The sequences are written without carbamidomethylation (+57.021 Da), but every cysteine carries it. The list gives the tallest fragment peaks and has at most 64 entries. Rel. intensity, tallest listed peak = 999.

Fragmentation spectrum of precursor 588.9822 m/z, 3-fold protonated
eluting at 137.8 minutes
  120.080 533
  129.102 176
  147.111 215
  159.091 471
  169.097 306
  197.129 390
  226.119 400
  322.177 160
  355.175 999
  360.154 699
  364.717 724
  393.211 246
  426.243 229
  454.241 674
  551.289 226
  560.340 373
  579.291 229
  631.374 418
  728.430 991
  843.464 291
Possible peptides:
* (pyro)-EIPAWVPFDPAAQITK (leaning)
Identified fragments: y1 = 147.11 | y5 = 560.34 | y6 = 631.37 | y7 = 728.43 | y7(2+) = 364.72 | y8 = 843.46 | b3 = 322.18 | b4 = 393.21 | b5 = 579.29 | y1-H2O = 129.10 | a2 = 197.13 | internal PA = 169.10 | internal PAW = 355.18 | internal PFD = 360.15 | internal PAWV = 454.24 | immonium F = 120.08 | immonium W = 159.09

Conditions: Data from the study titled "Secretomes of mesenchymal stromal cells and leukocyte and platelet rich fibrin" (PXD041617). Sample origin: Homo sapiens. Conditions of this sample: material: L-PRF conditioned medium; extract: conditioned medium, 3 kDa ultrafiltration. Proteins were subjected to digestion with trypsin. MS instrument: LTQ Orbitrap Elite | fragmentation: HCD.